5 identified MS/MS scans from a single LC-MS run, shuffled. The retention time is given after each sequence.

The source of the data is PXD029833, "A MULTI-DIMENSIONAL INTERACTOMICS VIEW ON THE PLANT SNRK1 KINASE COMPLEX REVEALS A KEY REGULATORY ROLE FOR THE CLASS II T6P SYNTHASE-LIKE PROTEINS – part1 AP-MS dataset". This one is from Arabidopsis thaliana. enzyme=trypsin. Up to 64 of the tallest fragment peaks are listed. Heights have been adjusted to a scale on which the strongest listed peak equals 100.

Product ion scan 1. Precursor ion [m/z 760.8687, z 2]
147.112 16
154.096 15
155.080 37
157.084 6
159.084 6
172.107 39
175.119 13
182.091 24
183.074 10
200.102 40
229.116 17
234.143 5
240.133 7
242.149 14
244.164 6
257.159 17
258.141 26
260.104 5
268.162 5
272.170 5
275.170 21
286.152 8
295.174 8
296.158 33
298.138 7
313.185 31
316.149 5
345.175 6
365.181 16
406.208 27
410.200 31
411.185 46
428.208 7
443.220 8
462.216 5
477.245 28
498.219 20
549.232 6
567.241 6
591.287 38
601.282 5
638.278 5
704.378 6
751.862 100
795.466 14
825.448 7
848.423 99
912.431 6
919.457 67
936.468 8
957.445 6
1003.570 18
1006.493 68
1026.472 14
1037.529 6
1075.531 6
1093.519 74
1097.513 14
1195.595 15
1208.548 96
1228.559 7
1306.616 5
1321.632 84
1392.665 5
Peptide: QALDSSASGLNAMQK [99%]
Fragment ions:
147.112 16 y1
154.096 15 unknown
155.080 37 unknown
157.084 6 unknown
159.084 6 unknown
172.107 39 a2
175.119 13 unknown
182.091 24 b2-H2O
183.074 10 b2-NH3
200.102 40 b2
229.116 17 internal-LD
234.143 5 unknown
240.133 7 unknown
242.149 14 unknown
244.164 6 unknown
257.159 17 y2-H2O
258.141 26 y2-NH3
260.104 5 internal-MQ
268.162 5 unknown
272.170 5 unknown
275.170 21 y2
286.152 8 unknown
295.174 8 b3-H2O
296.158 33 b3-NH3
298.138 7 internal-LDS-H2O
313.185 31 b3
316.149 5 internal-LDS
345.175 6 unknown
365.181 16 unknown
406.208 27 y3
410.200 31 b4-H2O
411.185 46 b4-NH3
428.208 7 b4
443.220 8 unknown
462.216 5 unknown
477.245 28 y4
498.219 20 b5-NH3
549.232 6 unknown
567.241 6 unknown
591.287 38 y5
601.282 5 unknown
638.278 5 unknown
704.378 6 y6
751.862 100 prec-H2O 2+
795.466 14 unknown
825.448 7 unknown
848.423 99 y8
912.431 6 b10-H2O
919.457 67 y9
936.468 8 unknown
957.445 6 unknown
1003.570 18 unknown
1006.493 68 y10
1026.472 14 b11-H2O
1037.529 6 unknown
1075.531 6 unknown
1093.519 74 y11
1097.513 14 b12-H2O
1195.595 15 unknown
1208.548 96 y12
1228.559 7 b13-H2O
1306.616 5 unknown
1321.632 84 y13
1392.665 5 y14
RT: 36.1 min

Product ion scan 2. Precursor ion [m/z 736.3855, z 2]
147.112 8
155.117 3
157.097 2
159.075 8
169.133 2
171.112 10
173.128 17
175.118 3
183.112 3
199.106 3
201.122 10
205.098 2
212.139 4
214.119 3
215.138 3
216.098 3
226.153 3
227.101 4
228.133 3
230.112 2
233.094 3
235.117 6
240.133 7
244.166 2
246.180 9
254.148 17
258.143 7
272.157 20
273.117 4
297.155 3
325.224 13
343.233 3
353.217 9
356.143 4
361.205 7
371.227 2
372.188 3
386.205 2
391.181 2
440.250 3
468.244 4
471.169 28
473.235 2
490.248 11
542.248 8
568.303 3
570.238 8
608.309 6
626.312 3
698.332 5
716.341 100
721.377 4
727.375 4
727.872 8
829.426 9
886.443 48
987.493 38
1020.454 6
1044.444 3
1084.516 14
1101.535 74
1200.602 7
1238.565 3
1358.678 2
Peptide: IGTVNTGLPEEDVK [99%]
Fragment ions:
147.112 8 y1
155.117 3 unknown
157.097 2 unknown
159.075 8 internal-GT
169.133 2 unknown
171.112 10 b2
173.128 17 internal-TV-CO
175.118 3 unknown
183.112 3 internal-TV-H2O
199.106 3 internal-PE-CO
201.122 10 internal-TV
205.098 2 unknown
212.139 4 unknown
214.119 3 internal-VN
215.138 3 unknown
216.098 3 internal-NT
226.153 3 unknown
227.101 4 internal-PE
228.133 3 unknown
230.112 2 unknown
233.094 3 unknown
235.117 6 unknown
240.133 7 internal-GTV-H2O
244.166 2 a3
246.180 9 y2
254.148 17 b3-H2O
258.143 7 internal-GTV
272.157 20 b3
273.117 4 internal-NTG
297.155 3 unknown
325.224 13 unknown
343.233 3 a4
353.217 9 b4-H2O
356.143 4 internal-PEE
361.205 7 y3
371.227 2 b4
372.188 3 internal-GTVN
386.205 2 unknown
391.181 2 unknown
440.250 3 unknown
468.244 4 b5-NH3
471.169 28 internal-PEED
473.235 2 unknown
490.248 11 y4
542.248 8 unknown
568.303 3 b6-H2O
570.238 8 internal-PEEDV
608.309 6 unknown
626.312 3 b7-NH3
698.332 5 y6-H2O
716.341 100 y6
721.377 4 unknown
727.375 4 prec-H2O 2+
727.872 8 prec-NH3 2+
829.426 9 y7
886.443 48 y8
987.493 38 y9
1020.454 6 unknown
1044.444 3 unknown
1084.516 14 y10-NH3
1101.535 74 y10
1200.602 7 y11
1238.565 3 unknown
1358.678 2 y13
RT: 38.0 min

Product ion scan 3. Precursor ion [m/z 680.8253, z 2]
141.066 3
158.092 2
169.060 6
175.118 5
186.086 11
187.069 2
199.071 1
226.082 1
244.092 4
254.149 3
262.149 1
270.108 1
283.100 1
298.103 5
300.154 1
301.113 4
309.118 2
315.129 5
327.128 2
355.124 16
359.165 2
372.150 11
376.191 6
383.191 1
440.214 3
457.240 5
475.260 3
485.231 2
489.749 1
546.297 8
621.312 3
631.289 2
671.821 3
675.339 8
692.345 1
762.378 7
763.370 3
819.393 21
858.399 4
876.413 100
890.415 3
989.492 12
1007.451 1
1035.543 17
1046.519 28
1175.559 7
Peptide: ANEGIGGSEAVNSR [99%]
Fragment ions:
141.066 3 unknown
158.092 2 a2
169.060 6 b2-NH3
175.118 5 y1
186.086 11 b2
187.069 2 internal-EG
199.071 1 unknown
226.082 1 internal-NE-H2O
244.092 4 internal-NE
254.149 3 unknown
262.149 1 y2
270.108 1 unknown
283.100 1 internal-NEG-H2O
298.103 5 b3-NH3
300.154 1 internal-EGI
301.113 4 internal-NEG
309.118 2 unknown
315.129 5 b3
327.128 2 unknown
355.124 16 b4-NH3
359.165 2 y3-NH3
372.150 11 b4
376.191 6 y3
383.191 1 unknown
440.214 3 unknown
457.240 5 a5
475.260 3 y4
485.231 2 b5
489.749 1 unknown
546.297 8 y5
621.312 3 unknown
631.289 2 unknown
671.821 3 prec-H2O 2+
675.339 8 y6
692.345 1 unknown
762.378 7 y7
763.370 3 unknown
819.393 21 y8
858.399 4 y9-H2O
876.413 100 y9
890.415 3 unknown
989.492 12 y10
1007.451 1 unknown
1035.543 17 unknown
1046.519 28 y11
1175.559 7 y12
RT: 30.7 min

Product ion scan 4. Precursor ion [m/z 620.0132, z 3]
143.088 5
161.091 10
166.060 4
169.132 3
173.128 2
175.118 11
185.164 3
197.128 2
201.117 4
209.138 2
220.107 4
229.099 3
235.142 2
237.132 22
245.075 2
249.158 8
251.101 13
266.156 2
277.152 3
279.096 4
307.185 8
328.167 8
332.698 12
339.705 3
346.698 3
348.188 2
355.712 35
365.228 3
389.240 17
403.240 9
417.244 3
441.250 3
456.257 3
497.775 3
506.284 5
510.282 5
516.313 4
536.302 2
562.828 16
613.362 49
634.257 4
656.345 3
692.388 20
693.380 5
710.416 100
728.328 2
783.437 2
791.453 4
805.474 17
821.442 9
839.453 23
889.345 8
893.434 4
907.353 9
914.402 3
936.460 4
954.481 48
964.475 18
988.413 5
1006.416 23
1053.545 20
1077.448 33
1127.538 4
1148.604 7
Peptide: VHKPMVIVDEPPVIER [99%]
Fragment ions:
143.088 5 unknown
161.091 10 unknown
166.060 4 unknown
169.132 3 internal-PV-CO
173.128 2 unknown
175.118 11 y1
185.164 3 unknown
197.128 2 internal-PV
201.117 4 unknown
209.138 2 a2
220.107 4 unknown
229.099 3 internal-PM
235.142 2 unknown
237.132 22 b2
245.075 2 internal-DE
249.158 8 unknown
251.101 13 unknown
266.156 2 unknown
277.152 3 unknown
279.096 4 unknown
307.185 8 y5 2+
328.167 8 internal-PMV
332.698 12 unknown
339.705 3 unknown
346.698 3 b6 2+
348.188 2 unknown
355.712 35 y6 2+
365.228 3 b3
389.240 17 unknown
403.240 9 b7 2+
417.244 3 y3
441.250 3 internal-PMVI
456.257 3 unknown
497.775 3 unknown
506.284 5 unknown
510.282 5 b9 2+
516.313 4 y4
536.302 2 internal-PPVIE
562.828 16 unknown
613.362 49 y5
634.257 4 unknown
656.345 3 unknown
692.388 20 b6
693.380 5 y6-NH3
710.416 100 y6
728.328 2 unknown
783.437 2 unknown
791.453 4 unknown
805.474 17 b7
821.442 9 y7-H2O
839.453 23 y7
889.345 8 unknown
893.434 4 unknown
907.353 9 unknown
914.402 3 unknown
936.460 4 y8-H2O
954.481 48 y8
964.475 18 unknown
988.413 5 unknown
1006.416 23 unknown
1053.545 20 y9
1077.448 33 unknown
1127.538 4 unknown
1148.604 7 b10
RT: 39.2 min

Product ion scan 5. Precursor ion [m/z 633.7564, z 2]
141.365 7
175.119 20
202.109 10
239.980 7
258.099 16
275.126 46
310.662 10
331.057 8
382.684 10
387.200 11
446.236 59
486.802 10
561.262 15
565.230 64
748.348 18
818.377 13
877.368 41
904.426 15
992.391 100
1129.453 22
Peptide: HHDNSDDVGDR [99%]
Fragment ions:
141.365 7 unknown
175.119 20 y1
202.109 10 unknown
239.980 7 unknown
258.099 16 unknown
275.126 46 b2
310.662 10 unknown
331.057 8 unknown
382.684 10 unknown
387.200 11 unknown
446.236 59 y4
486.802 10 unknown
561.262 15 y5
565.230 64 y10 2+
748.348 18 unknown
818.377 13 unknown
877.368 41 y8
904.426 15 unknown
992.391 100 y9
1129.453 22 y10
RT: 25.0 min